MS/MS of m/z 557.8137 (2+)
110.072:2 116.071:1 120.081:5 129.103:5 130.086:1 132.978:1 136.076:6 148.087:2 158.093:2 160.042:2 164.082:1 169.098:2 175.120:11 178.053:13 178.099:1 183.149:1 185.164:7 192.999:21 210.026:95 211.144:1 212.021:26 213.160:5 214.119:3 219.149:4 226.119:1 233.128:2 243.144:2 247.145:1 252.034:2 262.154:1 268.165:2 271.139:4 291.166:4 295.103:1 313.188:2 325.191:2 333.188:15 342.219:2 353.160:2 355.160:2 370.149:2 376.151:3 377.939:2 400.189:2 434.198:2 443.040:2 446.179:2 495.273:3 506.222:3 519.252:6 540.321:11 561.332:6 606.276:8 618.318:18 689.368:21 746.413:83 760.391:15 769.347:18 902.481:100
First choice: LVAAAAVADGTR
Confidence: 99%
Not ruled out: none found
Formula: C47H83N15O16
Calculated mass: 1113.6142 Da
Precursor mass error: -1.2 ppm
Matched intensity: 35%
Bond coverage: 7 of 11
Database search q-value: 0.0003
Species: Chlamydomonas reinhardtii
Precursor neutral mass: 1113.613 Da
Stretches of unproven order: L1-V2, A8-D9, G10-T11
Explained peaks:
- y10, 902.481
- y7, 689.368
- y6, 618.318
- y8, 760.391
- y3, 333.188
- y1, 175.120
- a2, 185.164
- y5, 519.252
- b2, 213.160
- int. VAAA, 313.188
- y1-NH3, 158.093
Looks chimeric with: GGVGVGQATLTR, 2+, precursor 558.31. Ions: b3 214.119, b4 271.139, y5 561.332, y7 746.413

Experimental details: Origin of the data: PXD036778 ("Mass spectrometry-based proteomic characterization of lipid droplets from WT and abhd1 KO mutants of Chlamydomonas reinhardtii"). The sample is from Chlamydomonas reinhardtii. Recorded for this sample: material: isolated lipid droplets; treatment: nitrogen starvation; genotype: abhd1-2 knockout. Protease: trypsin. Instrument | Q Exactive HF.